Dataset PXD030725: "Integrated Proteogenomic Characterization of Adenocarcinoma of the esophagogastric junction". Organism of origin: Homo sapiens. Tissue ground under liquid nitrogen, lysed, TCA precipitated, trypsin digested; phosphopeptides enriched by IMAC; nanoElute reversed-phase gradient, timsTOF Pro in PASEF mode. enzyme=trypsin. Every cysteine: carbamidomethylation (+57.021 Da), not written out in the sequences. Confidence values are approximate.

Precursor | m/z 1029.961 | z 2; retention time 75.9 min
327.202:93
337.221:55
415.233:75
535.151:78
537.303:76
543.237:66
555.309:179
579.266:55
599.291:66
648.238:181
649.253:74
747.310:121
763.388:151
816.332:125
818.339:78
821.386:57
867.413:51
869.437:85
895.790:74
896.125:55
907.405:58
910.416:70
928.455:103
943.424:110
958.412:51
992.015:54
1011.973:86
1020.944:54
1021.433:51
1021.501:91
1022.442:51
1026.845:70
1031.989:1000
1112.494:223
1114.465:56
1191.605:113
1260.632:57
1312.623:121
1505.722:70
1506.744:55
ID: CYGGN[Ammonia-loss]LVSIHDFNFNYR - 0.35
Annotation:
327.202:93 <n/a>
337.221:55 <n/a>
415.233:75 <n/a>
535.151:78 <b5>
537.303:76 <n/a>
543.237:66 <n/a>
555.309:179 <n/a>
579.266:55 <n/a>
599.291:66 <y4>
648.238:181 <b6>
649.253:74 <n/a>
747.310:121 <b7>
763.388:151 <n/a>
816.332:125 <b8-H2O>
818.339:78 <n/a>
821.386:57 <n/a>
867.413:51 <n/a>
869.437:85 <n/a>
895.790:74 <n/a>
896.125:55 <n/a>
907.405:58 <n/a>
910.416:70 <n/a>
928.455:103 <n/a>
943.424:110 <n/a>
958.412:51 <y7-NH3>
992.015:54 <n/a>
1011.973:86 <n/a>
1020.944:54 <precursor-H2O²⁺>
1021.433:51 <precursor-NH3²⁺>
1021.501:91 <n/a>
1022.442:51 <n/a>
1026.845:70 <n/a>
1031.989:1000 <n/a>
1112.494:223 <y8>
1114.465:56 <n/a>
1191.605:113 <n/a>
1260.632:57 <n/a>
1312.623:121 <y10>
1505.722:70 <n/a>
1506.744:55 <y12-H2O>